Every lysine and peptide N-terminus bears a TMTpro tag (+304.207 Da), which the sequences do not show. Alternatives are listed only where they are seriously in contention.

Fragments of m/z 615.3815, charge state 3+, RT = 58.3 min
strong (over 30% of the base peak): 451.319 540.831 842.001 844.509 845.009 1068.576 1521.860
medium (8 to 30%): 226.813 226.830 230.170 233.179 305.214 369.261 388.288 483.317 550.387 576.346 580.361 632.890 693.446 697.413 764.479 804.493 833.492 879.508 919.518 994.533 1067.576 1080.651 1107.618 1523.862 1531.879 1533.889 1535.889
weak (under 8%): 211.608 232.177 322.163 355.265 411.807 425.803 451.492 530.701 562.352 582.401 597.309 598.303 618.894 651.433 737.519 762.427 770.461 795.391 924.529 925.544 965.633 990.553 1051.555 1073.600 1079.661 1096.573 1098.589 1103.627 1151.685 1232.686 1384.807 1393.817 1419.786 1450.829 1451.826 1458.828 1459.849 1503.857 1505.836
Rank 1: KVEDALEK [moderate]; KVEDAELK [very weak]
These differ by one swap of neighbours.
Neutral mass: 1843.123 Da
What each peak is for the leading candidate:
- y(1), 451.319
- b(4)++, 540.831
- y(4), 764.479
- y(2), 580.361
- b(3)++, 483.317
- b(5)++, 576.346
- whole tag, 305.214
- y(5), 879.508
- b(7)++, 697.413
- y(7), 1107.618
- b(6)++, 632.890
- b(4), 1080.651
- b(1)++, 369.261
- y(3), 693.446
- b(1), 737.519
- b(5), 1151.685
- y(2)-H2O, 562.352
- b(3), 965.633
- b(7), 1393.817

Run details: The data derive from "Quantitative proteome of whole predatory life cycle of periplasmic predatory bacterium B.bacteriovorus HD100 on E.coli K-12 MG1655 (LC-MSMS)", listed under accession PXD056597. The sample is from Bdellovibrio bacteriovorus HD100. Conditions of this sample: strain: HD100 and K-12 MG1655; material: cell pellet; genotype: wild type; medium: Ca/HEPES buffer. The protease used was trypsin. Instrument: Orbitrap Fusion Lumos.